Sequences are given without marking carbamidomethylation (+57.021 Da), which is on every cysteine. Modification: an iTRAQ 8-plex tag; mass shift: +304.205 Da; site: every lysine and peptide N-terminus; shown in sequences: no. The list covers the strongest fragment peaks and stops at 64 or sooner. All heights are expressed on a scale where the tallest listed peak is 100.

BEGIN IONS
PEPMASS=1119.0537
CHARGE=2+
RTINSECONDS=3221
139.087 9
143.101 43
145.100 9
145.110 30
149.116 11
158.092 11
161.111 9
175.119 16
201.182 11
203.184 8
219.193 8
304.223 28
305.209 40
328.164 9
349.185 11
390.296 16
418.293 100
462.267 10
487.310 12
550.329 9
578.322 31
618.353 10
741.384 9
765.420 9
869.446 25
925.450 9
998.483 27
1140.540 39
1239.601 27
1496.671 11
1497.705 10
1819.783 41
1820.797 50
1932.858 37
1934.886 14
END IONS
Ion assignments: 158.092 = y1-NH3 | 175.119 = y1 | 305.209 = cleaved tag | 349.185 = y3 | 390.296 = a1 | 418.293 = b1 | 462.267 = y4 | 550.329 = a2 | 578.322 = b2 | 618.353 = y6 | 741.384 = b3 | 765.420 = y7 | 869.446 = b4 | 925.450 = y8 | 998.483 = b5 | 1140.540 = y10 | 1239.601 = y11 | 1819.783 = y15 | 1820.797 = y15 M+1
Rank 1: ICYQEVSQCFGVLSSR
Chance of being right: 99%
Modifications: only the fixed ones; Molecular formula: C89[13C]7H153N26[15N]O30S2; Share of listed intensity explained: 65%; Cleavages seen: 12 of 15; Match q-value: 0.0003; Precursor neutral mass: 2236.093 Da; Residues the ladder does not order: S7-Q8, G11-V12

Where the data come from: Enzyme used for proteolysis: trypsin. Measured on Q Exactive.